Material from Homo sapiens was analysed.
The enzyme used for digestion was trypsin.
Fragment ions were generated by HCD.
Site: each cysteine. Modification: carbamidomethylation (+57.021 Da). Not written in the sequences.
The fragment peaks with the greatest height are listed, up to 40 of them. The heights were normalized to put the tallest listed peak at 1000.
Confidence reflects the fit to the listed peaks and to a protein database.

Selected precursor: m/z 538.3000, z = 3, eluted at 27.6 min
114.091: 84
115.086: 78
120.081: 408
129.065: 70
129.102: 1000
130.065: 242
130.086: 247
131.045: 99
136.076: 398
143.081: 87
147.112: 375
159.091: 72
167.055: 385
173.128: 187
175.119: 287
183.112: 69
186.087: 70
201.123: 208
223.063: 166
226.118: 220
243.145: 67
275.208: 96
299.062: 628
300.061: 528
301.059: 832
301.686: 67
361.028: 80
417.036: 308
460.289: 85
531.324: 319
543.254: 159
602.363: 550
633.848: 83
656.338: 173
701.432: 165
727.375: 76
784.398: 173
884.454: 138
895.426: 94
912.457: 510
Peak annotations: 147.112 y1 +K, 275.208 y2 +K, 460.289 y4 +AN, 531.324 y5 +A, 602.363 y6 +A, 301.686 y6(2+), 701.432 y7 +V, 543.254 b4, 656.338 b5 +I, 727.375 b6 +A, 784.398 b7 +G, 912.457 b8 +Q, 129.102 y1-H2O, 130.086 y1-NH3, 895.426 b8-NH3, 131.045 a1, 884.454 a8
First choice: (carb)-DLDRIAGQVAAANKK [fairly high, 90%]
Modifications: carbamylation on the N-terminus; Monoisotopic mass: 1611.8693 Da; From protein: Small ribosomal subunit protein eS19 (RPS19, P39019); Position in protein: 130-144; Organism: Homo sapiens; Order not fixed by the main ion series: D1-R4, A12-N13